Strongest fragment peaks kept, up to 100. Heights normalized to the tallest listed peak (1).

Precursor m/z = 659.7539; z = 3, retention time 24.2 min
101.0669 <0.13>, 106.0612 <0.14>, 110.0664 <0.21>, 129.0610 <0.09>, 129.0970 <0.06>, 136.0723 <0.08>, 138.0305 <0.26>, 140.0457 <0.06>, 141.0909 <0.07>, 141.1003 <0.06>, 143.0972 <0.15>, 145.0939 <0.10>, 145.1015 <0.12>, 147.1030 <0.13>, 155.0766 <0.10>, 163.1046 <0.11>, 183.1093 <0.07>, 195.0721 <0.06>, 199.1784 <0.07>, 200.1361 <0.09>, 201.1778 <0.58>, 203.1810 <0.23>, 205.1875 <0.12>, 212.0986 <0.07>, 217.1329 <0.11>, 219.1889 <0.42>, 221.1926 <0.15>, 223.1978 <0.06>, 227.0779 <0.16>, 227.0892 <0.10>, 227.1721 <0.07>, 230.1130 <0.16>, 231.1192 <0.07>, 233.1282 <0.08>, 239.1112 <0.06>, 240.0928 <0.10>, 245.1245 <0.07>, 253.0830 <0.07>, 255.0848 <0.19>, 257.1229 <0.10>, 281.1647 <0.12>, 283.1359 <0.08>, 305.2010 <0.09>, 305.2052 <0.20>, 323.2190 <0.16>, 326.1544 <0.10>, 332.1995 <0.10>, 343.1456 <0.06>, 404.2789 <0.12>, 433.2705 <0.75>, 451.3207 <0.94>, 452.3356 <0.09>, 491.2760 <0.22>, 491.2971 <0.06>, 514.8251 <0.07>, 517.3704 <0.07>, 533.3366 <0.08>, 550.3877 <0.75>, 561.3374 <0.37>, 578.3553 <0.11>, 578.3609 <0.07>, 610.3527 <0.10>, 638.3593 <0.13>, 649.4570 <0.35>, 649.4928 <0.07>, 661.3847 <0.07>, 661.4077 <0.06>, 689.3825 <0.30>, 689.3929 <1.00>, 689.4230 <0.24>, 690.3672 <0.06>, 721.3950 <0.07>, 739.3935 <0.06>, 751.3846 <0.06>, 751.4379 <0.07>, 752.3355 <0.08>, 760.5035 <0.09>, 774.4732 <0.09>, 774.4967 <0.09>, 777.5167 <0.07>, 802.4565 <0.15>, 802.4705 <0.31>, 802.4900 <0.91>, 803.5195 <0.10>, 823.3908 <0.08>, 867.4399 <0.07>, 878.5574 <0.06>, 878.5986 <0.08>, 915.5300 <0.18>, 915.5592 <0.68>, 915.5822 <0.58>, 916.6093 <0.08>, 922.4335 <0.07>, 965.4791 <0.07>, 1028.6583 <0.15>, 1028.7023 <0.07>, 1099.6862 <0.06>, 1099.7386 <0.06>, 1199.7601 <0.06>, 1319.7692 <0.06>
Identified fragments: 433.2705 = b1; 451.3207 = y1; 533.3366 = a2; 550.3877 = y2; 561.3374 = b2; 649.4570 = y3; 661.3847 = a3; 689.3929 = b3; 777.5167 = y4; 802.4705 = b4; 878.5574 = y5; 915.5592 = b5; 1028.6583 = b6; 1099.6862 = b7
Rank 1: [+304.2054]-QQQILLATQVVK[+304.2054]
Certainty: 0.99
PTMs: an iTRAQ 8-plex tag on the N-terminus and an iTRAQ 8-plex tag on K12
Chemical formula: C75[13C]14H157N23[15N]2O24
Calculated monoisotopic mass: 1976.2244 Da
Bond coverage: 11 of 11
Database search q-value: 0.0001
Neutral mass: 1976.240 Da

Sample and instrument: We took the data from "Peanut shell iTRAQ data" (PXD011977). Taxonomy: Arachis hypogaea. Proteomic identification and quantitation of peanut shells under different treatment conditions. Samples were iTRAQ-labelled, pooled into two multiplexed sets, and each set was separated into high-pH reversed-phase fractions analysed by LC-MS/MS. Conditions of this sample: run type: fraction series; material: shell; extract: high-pH reversed-phase peptide fraction; itraq channels: mixed treatment conditions. Digestion of the proteins employed trypsin. Instrument used: TripleTOF 5600.